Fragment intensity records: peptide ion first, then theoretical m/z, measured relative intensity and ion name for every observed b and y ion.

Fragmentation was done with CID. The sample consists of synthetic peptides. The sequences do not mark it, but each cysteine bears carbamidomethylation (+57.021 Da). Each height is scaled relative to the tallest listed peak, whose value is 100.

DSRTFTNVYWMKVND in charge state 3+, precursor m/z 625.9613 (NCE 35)
	(180.087, 1) "b3^2+"
	(203.066, 1) "b2"
	(238.129, 1) "y4^2+"
	(248.088, 6) "y2"
	(304.145, 1) "b5^2+"
	(347.156, 4) "y3"
	(354.669, 2) "b6^2+"
	(359.167, 5) "b3"
	(396.689, 27) "y6^2+"
	(411.691, 10) "b7^2+"
	(460.215, 5) "b4"
	(461.225, 89) "b8^2+"
	(475.251, 24) "y4"
	(478.221, 60) "y7^2+"
	(527.755, 10) "y8^2+"
	(542.757, 98) "b9^2+"
	(584.776, 10) "y9^2+"
	(606.292, 61) "y5"
	(607.283, 66) "b5"
	(635.796, 30) "b10^2+"
	(701.316, 17) "b11^2+"
	(708.331, 12) "b6"
	(759.358, 8) "y12^2+"
	(765.364, 14) "b12^2+"
	(792.371, 100) "y6"
	(814.898, 58) "b13^2+"
	(822.374, 20) "b7"
	(837.409, 4) "y13^2+"
	(871.920, 61) "b14^2+"
	(880.925, 2) "y14^2+"
	(921.442, 54) "b8"
	(955.434, 48) "y7"
	(1054.503, 1) "y8"
	(1084.506, 16) "b9"
	(1168.546, 1) "y9"
	(1270.585, 1) "b10"
	(1401.626, 1) "b11"
	(1529.721, 1) "b12"

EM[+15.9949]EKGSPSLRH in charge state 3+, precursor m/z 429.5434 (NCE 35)
	(156.077, 18) "y1"
	(213.135, 3) "y3^2+"
	(256.651, 1) "y4^2+"
	(267.615, 1) "b4^2+"
	(277.085, 1) "b2"
	(296.126, 5) "b5^2+"
	(305.177, 100) "y5^2+"
	(312.178, 9) "y2"
	(339.642, 4) "b6^2+"
	(348.693, 3) "y6^2+"
	(377.204, 10) "y7^2+"
	(388.168, 7) "b7^2+"
	(406.128, 1) "b3"
	(425.262, 17) "y3"
	(441.251, 17) "y8^2+"
	(488.226, 1) "b9^2+"
	(505.773, 20) "y9^2+"
	(512.294, 28) "y4"
	(534.223, 2) "b4"
	(566.277, 21) "b10^2+"
	(579.290, 5) "y10^2+"
	(591.244, 2) "b5"
	(609.347, 25) "y5"
	(678.276, 6) "b6"
	(696.379, 1) "y6"
	(753.400, 1) "y7"
	(775.329, 1) "b7"
	(862.361, 1) "b8"
	(881.495, 1) "y8"

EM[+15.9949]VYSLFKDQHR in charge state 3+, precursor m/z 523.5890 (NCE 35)
	(156.593, 1) "y2^2+"
	(175.119, 3) "y1"
	(220.622, 5) "y3^2+"
	(277.085, 2) "b2"
	(278.135, 1) "y4^2+"
	(312.178, 4) "y2"
	(342.183, 5) "y5^2+"
	(376.154, 1) "b3"
	(415.717, 7) "y6^2+"
	(440.236, 3) "y3"
	(472.259, 19) "y7^2+"
	(515.775, 43) "y8^2+"
	(539.217, 1) "b4"
	(555.263, 3) "y4"
	(565.265, 2) "b9^2+"
	(597.307, 100) "y9^2+"
	(629.295, 5) "b10^2+"
	(646.841, 76) "y10^2+"
	(683.358, 2) "y5"
	(697.824, 4) "b11^2+"
	(720.359, 1) "y11^2+"
	(739.333, 1) "b6"
	(830.427, 1) "y6"
	(886.401, 1) "b7"
	(943.511, 1) "y7"
	(1014.496, 1) "b8"
	(1129.523, 1) "b9"
	(1257.582, 1) "b10"

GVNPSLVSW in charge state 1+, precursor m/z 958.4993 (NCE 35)
	(271.140, 1) "b3"
	(292.129, 1) "y2"
	(368.193, 1) "b4"
	(391.198, 1) "y3"
	(455.225, 1) "b5"
	(504.282, 2) "y4"
	(568.309, 37) "b6"
	(591.314, 1) "y5"
	(667.377, 100) "b7"
	(688.366, 49) "y6"
	(754.409, 52) "b8"
	(802.409, 17) "y7"
	(901.478, 1) "y8"

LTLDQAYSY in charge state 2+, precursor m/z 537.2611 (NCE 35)
	(182.081, 53) "y1"
	(215.139, 8) "b2"
	(269.113, 86) "y2"
	(328.223, 5) "b3"
	(432.177, 70) "y3"
	(443.250, 14) "b4"
	(503.214, 52) "y4"
	(571.309, 57) "b5"
	(631.272, 9) "y5"
	(642.346, 54) "b6"
	(746.299, 7) "y6"
	(805.409, 100) "b7"
	(859.383, 5) "y7"
	(892.441, 78) "b8"
	(960.431, 3) "y8"

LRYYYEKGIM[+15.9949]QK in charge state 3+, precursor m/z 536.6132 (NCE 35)
	(217.132, 1) "b3^2+"
	(270.192, 5) "b2"
	(275.171, 2) "y2"
	(296.660, 3) "y5^2+"
	(360.707, 23) "y6^2+"
	(380.195, 1) "b5^2+"
	(422.207, 21) "y3"
	(425.229, 4) "y7^2+"
	(433.256, 4) "b3"
	(444.716, 4) "b6^2+"
	(506.760, 8) "y8^2+"
	(508.764, 6) "b7^2+"
	(535.291, 1) "y4"
	(588.292, 2) "y9^2+"
	(592.312, 100) "y5"
	(596.319, 26) "b4"
	(667.334, 9) "b10^2+"
	(669.824, 5) "y10^2+"
	(720.407, 20) "y6"
	(731.363, 8) "b11^2+"
	(759.382, 34) "b5"
	(849.450, 4) "y7"
	(888.425, 77) "b6"
	(1012.513, 1) "y8"
	(1016.520, 5) "b7"
	(1073.542, 1) "b8"
	(1186.625, 1) "b9"